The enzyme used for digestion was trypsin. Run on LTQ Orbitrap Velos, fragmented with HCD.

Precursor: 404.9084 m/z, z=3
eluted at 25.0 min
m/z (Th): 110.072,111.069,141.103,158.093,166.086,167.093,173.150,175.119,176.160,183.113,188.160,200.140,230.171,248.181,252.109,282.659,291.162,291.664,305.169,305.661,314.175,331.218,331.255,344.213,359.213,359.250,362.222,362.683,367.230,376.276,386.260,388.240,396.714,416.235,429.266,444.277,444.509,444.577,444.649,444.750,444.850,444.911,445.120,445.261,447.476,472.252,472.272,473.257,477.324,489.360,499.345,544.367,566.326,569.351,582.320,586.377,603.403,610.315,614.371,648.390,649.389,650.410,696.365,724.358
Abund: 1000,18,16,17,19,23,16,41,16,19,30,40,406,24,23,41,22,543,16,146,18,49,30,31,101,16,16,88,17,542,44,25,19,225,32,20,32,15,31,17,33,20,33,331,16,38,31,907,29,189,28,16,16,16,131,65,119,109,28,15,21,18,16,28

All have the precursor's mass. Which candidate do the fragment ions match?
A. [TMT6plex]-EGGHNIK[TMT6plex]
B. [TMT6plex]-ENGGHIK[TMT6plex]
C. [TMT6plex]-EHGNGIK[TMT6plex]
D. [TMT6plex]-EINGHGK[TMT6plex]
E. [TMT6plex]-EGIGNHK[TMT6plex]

Option A. Matched fragment ions of the b and y series: 10 for A, 6 for B, 5 for C, 2 for D and 3 for E.

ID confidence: almost certain
Fragment assignments: {"immonium H": 110.072, "intact tag": 230.171, "int HN": 252.109, "b4^2+": 305.661, "a1": 331.218, "b1": 359.213, "y1-NH3": 359.250, "y4-NH3^2+": 362.222, "b5^2+": 362.683, "y1": 376.276, "a2": 388.240, "b2": 416.235, "a3": 445.261, "b3": 473.257, "y2": 489.360, "a4": 582.320, "y3-NH3": 586.377, "y3": 603.403, "b4": 610.315, "a5": 696.365, "b5": 724.358}